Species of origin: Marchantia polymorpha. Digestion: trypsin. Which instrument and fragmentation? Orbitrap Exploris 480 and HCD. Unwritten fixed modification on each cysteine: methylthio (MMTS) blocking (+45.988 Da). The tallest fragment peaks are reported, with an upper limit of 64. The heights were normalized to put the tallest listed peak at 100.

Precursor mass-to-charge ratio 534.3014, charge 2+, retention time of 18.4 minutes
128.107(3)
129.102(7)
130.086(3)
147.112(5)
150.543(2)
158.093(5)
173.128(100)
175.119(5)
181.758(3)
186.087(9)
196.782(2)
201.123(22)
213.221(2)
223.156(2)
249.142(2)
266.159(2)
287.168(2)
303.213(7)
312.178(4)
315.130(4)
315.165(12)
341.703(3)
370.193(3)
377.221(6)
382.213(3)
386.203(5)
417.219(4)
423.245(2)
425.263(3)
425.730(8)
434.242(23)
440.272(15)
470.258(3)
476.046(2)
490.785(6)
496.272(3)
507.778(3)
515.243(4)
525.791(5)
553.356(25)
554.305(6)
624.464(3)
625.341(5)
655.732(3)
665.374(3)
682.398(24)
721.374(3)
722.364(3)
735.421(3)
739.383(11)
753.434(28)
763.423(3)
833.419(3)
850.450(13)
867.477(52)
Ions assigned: 147.112 is y1 +K, 303.213 is y2 +R, 440.272 is y3 +H, 553.356 is y4 +I, 682.398 is y5 +E, 341.703 is y5 2+, 753.434 is y6 +A, 377.221 is y6 2+, 867.477 is y7 +N, 434.242 is y7 2+, 490.785 is y8 2+ +L, 201.123 is b2 +SL, 315.165 is b3 +N, 386.203 is b4 +A, 515.243 is b5 +E, 129.102 is y1-H2O, 130.086 is y1-NH3, 423.245 is y3-NH3, 665.374 is y5-NH3, 735.421 is y6-H2O, 850.450 is y7-NH3, 425.730 is y7-NH3 2+, 173.128 is a2, 287.168 is a3, 525.791 is parent-NH3 2+, 158.093 is internal-NA-CO, 186.087 is internal-NA, 315.130 is internal-NAE
Candidate sequences:
1) SLNAEIHRK, 99%
Formula: C45H78N16O14 | Precursor mass error: -0.1 ppm | Matched intensity: 82% | Precursor neutral mass: 1066.588 Da | Order taken from the database: none